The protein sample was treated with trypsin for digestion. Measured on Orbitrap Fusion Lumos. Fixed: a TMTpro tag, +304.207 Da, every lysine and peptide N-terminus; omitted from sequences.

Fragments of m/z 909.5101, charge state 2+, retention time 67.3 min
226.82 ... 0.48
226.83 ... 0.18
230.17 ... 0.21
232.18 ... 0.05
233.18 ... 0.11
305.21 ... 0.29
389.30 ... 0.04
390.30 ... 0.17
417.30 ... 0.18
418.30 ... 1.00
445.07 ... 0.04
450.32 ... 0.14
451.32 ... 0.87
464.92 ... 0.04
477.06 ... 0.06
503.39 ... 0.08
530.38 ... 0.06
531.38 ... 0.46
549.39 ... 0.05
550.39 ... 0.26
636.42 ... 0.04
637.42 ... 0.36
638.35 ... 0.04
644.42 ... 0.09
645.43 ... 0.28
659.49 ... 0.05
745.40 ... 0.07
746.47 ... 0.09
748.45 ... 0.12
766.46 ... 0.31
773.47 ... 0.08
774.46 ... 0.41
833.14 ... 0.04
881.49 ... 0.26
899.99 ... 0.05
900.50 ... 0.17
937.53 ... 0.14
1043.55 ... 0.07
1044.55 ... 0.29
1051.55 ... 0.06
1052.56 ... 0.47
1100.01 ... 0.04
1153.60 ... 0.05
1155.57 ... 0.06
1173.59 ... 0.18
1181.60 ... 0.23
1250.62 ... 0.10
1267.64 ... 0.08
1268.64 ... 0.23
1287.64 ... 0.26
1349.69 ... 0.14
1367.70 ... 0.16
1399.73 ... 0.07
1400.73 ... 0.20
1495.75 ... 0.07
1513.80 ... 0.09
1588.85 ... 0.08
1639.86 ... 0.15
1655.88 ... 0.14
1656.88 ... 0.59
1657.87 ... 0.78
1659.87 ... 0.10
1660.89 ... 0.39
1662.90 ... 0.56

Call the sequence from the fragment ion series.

At charge 2+, a precursor m/z of 909.5101 gives a neutral mass of 1817.006 Da.

With water plus a proton (19.018) as the starting point, the y ladder from the C-terminus reads:
y1 451.32: +432.30 = K(+304.21)
y2 550.39: +99.07 = V
y3 637.42: +87.03 = S
y4 766.46: +129.04 = E
y5 881.49: +115.03 = D
y6 1044.55: +163.06 = Y
y7 1173.59: +129.04 = E
y8 1287.64: +114.05 = N
y9 1400.73: +113.09 = L/I
The last y ion falls 417.28 short of MH+, which corresponds to L/I with the terminal +304.21

For the b series, read from the N-terminus and start from a proton (1.007):
b1 418.30: +417.29 = L/I with the terminal +304.21
b2 531.38: +113.08 = L/I
b3 645.43: +114.05 = N
b4 774.46: +129.03 = E
b5 937.53: +163.07 = Y
b6 1052.56: +115.03 = D
b7 1181.60: +129.04 = E
b8 1268.64: +87.04 = S
b9 1367.70: +99.06 = V
End of the b ladder to MH+ - H2O: 432.30 = K(+304.21)

LINEYDESVK is the matched peptide, and its calculated mass is 1817.007 Da. These steps cannot tell L from I.

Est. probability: 99%
Annotated peaks:
451.32  y(1)+
550.39  y(2)+
637.42  y(3)+
766.46  y(4)+
881.49  y(5)+
1044.55  y(6)+
1173.59  y(7)+
1287.64  y(8)+
1400.73  y(9)+
418.30  b(1)+
531.38  b(2)+
645.43  b(3)+
774.46  b(4)+
937.53  b(5)+
1052.56  b(6)+
1181.60  b(7)+
1268.64  b(8)+
1367.70  b(9)+
748.45  y(4)-H2O+
1155.57  y(7)-H2O+
1250.62  b(8)-H2O+
1349.69  b(9)-H2O+
390.30  a(1)+
503.39  a(2)+
746.47  a(4)+
1153.60  a(7)+
900.50  prec-H2O++
305.21  tag ion